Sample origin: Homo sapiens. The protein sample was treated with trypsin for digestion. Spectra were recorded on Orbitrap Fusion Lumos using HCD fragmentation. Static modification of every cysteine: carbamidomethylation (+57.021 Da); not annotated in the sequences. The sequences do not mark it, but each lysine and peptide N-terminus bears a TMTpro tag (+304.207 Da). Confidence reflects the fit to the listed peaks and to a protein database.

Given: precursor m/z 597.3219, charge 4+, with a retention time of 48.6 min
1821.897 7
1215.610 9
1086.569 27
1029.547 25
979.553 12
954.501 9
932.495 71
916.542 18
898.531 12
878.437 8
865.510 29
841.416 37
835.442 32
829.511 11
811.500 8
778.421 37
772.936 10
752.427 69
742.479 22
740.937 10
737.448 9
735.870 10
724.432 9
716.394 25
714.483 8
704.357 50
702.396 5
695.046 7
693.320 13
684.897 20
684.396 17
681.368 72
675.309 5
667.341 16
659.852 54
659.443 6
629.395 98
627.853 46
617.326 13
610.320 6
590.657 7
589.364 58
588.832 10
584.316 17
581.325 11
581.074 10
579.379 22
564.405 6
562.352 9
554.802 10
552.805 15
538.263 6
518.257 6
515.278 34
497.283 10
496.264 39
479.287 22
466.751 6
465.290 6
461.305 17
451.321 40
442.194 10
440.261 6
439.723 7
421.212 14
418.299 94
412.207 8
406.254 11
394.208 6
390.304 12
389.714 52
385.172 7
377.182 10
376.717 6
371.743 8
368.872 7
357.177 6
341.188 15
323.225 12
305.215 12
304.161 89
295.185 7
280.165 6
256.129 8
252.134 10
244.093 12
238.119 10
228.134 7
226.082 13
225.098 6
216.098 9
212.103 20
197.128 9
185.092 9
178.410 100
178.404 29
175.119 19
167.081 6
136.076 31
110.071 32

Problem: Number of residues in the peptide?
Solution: Residues: 22.

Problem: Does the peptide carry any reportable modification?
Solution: Negative.

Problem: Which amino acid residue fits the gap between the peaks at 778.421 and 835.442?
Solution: The gap comes to 57.021. The residue that fits is glycine (G), residue mass 57.021.

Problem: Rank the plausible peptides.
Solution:
1. LPNLSSPSAEGPPGPPSGPAPR (0.99)

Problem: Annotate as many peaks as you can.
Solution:
ion	m/z
y1	175.119
internal PSA-H2O	238.119
internal GPP	252.134
internal PSA	256.129
cleaved tag	305.215
y7++	341.188
internal PSAE	385.172
y8++	389.714
a1	390.304
b1	418.299
y4	440.261
internal PSAEG	442.194
y10++	466.751
y5	497.283
y11++	515.278
y6	584.316
b3	629.395
y7	681.368
a4	714.483
y16++	735.870
b4	742.479
y8	778.421
b5-H2O	811.500
b5	829.511
y9	835.442
b6-H2O	898.531
b6	916.542
y10	932.495
y11	1029.547
y12	1086.569
y13	1215.610

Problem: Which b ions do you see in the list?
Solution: b1, b3, b4, b5 and b6.

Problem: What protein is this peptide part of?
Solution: Target of Myb1 membrane trafficking protein (TOM1, O60784), residues 457 to 478.

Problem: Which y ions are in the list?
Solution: y1, y4, y5, y6, y7, y8, y9, y10, y11, y12, y13 and y16.

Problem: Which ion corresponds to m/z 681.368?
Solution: The signal at m/z 681.368 corresponds to y7, namely the last 7 residues (PSGPAPR), charge 1+.